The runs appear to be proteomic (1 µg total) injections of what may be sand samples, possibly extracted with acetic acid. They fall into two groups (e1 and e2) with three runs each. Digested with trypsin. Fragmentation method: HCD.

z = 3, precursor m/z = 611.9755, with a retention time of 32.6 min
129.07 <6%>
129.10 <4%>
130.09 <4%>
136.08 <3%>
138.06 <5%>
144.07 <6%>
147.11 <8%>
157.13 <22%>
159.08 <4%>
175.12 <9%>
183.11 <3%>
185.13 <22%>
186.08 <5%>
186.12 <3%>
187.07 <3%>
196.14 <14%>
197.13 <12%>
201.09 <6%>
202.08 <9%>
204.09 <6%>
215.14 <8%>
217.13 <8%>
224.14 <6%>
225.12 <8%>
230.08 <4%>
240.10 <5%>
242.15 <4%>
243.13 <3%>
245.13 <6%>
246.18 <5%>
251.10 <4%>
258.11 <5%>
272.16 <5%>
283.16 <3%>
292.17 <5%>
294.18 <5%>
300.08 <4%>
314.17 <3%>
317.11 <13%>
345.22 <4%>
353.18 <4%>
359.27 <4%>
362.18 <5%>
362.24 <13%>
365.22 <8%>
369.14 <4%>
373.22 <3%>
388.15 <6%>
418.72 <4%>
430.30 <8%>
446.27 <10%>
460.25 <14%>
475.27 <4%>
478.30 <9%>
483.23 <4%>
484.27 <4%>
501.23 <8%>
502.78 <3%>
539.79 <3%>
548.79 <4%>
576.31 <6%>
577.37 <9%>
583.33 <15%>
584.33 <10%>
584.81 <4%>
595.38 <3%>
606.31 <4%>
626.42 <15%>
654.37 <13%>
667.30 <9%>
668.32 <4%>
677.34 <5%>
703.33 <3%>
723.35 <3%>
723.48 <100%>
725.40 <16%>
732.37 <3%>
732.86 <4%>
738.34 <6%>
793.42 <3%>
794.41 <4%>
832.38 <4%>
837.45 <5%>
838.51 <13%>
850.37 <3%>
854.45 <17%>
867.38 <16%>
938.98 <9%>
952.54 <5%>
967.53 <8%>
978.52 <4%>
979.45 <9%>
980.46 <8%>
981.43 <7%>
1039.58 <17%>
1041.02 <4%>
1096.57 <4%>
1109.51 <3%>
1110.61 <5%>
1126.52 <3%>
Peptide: QIE(-18.01)QGEAELEAAHTVAR, probability 0.65; QIEQGE(-18.01)AELEAAHTVAR, probability 0.20
Measured neutral mass: 1832.905 Da
Annotated peaks (first sequence):
175.12 → y1
224.14 → b2-H2O
225.12 → b2-NH3
240.10 → internal GEA-H2O
242.15 → b2
258.11 → internal GEA
272.16 → internal TVA
283.16 → y5-H2O 2+
292.17 → y5 2+
314.17 → internal AEL
345.22 → y3
353.18 → b3
418.72 → y8-H2O 2+
446.27 → y4
475.27 → y9-H2O 2+
484.27 → y9 2+
539.79 → y10-H2O 2+
548.79 → y10 2+
583.33 → y5
606.31 → precursor-NH3 3+
654.37 → y6
667.30 → b6
677.34 → y13 2+
725.40 → y7
732.37 → y14-H2O 2+
732.86 → y14-NH3 2+
738.34 → b7
854.45 → y8
867.38 → b8
967.53 → y9
980.46 → b9
1096.57 → y10
1109.51 → b10